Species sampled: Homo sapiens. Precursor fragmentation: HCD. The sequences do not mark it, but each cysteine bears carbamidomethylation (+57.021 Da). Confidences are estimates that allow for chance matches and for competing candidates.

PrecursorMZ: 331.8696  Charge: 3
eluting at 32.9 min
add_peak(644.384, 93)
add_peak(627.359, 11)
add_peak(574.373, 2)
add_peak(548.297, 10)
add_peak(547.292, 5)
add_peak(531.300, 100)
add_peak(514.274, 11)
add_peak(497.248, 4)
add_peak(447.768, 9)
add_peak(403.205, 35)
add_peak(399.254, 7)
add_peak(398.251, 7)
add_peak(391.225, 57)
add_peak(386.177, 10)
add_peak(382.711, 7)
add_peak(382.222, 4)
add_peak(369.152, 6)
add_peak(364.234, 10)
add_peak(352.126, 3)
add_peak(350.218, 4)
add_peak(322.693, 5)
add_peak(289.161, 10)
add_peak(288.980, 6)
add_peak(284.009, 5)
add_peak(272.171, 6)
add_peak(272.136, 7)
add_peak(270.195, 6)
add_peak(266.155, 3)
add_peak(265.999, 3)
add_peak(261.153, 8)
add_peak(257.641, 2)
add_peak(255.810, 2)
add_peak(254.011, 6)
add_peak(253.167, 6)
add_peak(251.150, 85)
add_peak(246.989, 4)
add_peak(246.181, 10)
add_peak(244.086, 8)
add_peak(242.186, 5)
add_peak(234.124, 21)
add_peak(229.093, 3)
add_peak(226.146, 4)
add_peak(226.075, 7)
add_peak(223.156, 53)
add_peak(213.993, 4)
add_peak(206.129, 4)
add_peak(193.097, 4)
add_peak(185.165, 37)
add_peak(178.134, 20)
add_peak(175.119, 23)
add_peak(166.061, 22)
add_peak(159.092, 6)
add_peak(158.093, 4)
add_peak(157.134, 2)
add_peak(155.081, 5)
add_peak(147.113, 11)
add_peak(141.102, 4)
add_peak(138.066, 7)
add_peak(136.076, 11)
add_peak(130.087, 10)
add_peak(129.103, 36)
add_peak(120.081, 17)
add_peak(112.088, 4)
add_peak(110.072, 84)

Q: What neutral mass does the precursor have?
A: With 1.00728 as the proton mass, (m/z − 1.00728) × 3 = 992.587 Da.

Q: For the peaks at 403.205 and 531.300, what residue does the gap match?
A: Peak-to-peak difference 128.095; matches lysine (K), residue mass 128.095.

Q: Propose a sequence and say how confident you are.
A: {"VIHLKNNR": 0.99}

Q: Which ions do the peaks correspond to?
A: 175.119 (y1 +R); 289.161 (y2 +N); 403.205 (y3 +N); 531.300 (y4 +K); 266.155 (y4 2+); 644.384 (y5 +L); 322.693 (y5 2+); 391.225 (y6 2+ +H); 261.153 (y6 3+); 447.768 (y7 2+ +I); 350.218 (b3 +VIH); 158.093 (y1-NH3); 272.136 (y2-NH3); 386.177 (y3-NH3); 514.274 (y4-NH3); 257.641 (y4-NH3 2+); 627.359 (y5-NH3); 382.711 (y6-NH3 2+); 574.373 (b5-NH3); 185.165 (a2); 223.156 (internal IH-CO); 229.093 (internal NN); 242.186 (internal LK); 251.150 (internal IH); 364.234 (internal IHL); 110.072 (immonium H); 112.088 (immonium R-NH3)